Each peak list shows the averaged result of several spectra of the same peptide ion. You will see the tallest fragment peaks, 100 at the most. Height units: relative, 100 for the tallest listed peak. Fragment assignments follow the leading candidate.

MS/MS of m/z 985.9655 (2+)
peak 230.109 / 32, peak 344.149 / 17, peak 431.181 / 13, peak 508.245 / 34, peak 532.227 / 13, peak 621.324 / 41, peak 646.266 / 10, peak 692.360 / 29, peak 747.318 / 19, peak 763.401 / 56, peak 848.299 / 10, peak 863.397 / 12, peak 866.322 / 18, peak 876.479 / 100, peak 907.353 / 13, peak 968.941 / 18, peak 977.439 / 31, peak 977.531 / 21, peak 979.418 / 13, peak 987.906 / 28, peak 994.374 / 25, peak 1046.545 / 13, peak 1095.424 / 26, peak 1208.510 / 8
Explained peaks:
y2: 230.11
y3: 344.15
y4: 431.18
y5: 532.23
y6: 646.27
y7: 747.32
y8: 907.35
y9: 994.37
y10: 1095.42
y11: 1208.51
b5: 508.25
b6: 621.32
b7: 692.36
b8: 763.40
b9: 876.48
b10: 977.53
b11-H2O: 1046.55
precursor-NH3++: 977.44
Putative IDs:
1. HGDVVIAAITSC(+57.02)TNTSNPN (prob. 99%)
Modified residues: carbamidomethylation on C12
Chemical formula: C80H131N25O31S
Calculated mass: 1969.9164 Da
Explained intensity: 84%
Residues whose order the peaks leave open: H1-V5, P18-N19

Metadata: Sample origin: Zea mays. Method used for fragmentation: CID.